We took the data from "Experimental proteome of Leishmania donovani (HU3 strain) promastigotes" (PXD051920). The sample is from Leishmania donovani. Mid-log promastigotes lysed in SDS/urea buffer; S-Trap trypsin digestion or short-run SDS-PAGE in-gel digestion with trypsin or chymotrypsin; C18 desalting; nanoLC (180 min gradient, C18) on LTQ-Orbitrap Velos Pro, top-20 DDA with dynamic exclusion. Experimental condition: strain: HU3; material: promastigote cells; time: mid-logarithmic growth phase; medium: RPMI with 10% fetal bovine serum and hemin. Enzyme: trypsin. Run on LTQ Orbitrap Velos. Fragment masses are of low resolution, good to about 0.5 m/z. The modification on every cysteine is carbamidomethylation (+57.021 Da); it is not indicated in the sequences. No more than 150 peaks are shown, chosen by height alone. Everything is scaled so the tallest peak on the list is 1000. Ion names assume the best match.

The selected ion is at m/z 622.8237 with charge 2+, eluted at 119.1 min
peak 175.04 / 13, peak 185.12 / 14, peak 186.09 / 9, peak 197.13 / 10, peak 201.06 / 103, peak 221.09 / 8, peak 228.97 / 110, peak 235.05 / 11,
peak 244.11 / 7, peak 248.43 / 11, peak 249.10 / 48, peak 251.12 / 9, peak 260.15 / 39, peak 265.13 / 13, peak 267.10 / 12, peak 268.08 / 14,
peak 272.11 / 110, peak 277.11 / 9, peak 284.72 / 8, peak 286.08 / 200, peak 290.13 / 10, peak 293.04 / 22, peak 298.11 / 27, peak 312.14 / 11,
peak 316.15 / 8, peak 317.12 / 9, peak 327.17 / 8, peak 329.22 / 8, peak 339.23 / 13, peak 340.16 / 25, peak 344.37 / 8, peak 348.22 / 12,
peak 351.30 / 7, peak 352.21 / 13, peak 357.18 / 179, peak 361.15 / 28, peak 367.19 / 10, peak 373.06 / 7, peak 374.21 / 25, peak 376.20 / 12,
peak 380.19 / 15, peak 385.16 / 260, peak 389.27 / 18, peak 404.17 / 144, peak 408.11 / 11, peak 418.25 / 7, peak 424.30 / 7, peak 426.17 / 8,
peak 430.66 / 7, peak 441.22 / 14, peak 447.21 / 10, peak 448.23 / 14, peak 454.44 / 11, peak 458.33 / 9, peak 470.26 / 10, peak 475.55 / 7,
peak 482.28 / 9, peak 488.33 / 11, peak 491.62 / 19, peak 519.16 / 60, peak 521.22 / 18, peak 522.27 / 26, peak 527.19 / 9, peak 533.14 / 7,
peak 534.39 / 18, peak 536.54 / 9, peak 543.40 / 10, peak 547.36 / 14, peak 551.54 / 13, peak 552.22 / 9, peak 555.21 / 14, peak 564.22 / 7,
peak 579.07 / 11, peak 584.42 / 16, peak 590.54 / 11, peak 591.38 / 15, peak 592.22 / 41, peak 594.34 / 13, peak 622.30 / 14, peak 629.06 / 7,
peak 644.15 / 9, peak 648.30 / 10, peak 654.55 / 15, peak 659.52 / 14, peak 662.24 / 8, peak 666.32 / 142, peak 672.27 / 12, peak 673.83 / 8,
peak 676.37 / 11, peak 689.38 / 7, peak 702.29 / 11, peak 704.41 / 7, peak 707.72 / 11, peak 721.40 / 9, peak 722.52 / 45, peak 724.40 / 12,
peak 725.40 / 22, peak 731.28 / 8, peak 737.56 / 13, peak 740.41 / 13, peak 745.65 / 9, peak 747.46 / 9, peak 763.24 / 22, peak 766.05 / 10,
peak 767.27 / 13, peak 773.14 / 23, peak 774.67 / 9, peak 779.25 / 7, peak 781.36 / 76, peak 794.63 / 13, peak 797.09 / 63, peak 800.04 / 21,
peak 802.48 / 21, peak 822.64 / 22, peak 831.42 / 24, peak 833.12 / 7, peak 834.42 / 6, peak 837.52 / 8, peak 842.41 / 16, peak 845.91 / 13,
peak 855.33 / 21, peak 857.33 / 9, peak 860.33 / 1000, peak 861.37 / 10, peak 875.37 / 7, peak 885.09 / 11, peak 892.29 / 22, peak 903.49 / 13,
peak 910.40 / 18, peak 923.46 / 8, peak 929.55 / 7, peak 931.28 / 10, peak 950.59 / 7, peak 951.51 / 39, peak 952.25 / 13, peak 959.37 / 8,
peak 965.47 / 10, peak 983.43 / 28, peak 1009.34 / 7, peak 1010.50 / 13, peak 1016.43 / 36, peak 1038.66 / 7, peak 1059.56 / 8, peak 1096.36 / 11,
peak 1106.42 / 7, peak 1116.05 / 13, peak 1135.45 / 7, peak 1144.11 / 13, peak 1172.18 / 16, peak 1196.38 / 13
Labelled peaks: y6 = 763.24; y7 = 860.33; y9 = 1016.43; b2 = 228.97; b3 = 286.08; b4 = 385.16; a2 = 201.06; a4 = 357.18; y7 isotope = 861.37
Shortlist:
- DIGVPTDVCLR [0.99]
Theoretical neutral mass: 1243.6231 Da
Precursor error: +7.8 ppm
Backbone bonds with an ion: 4 of 10
Protein: Isopentenyl-diphosphate delta-isomerase (Type II), putative (CGC20_14125, A0A3Q8IQB4)
Protein positions: 257-267
Measured neutral mass: 1243.633 Da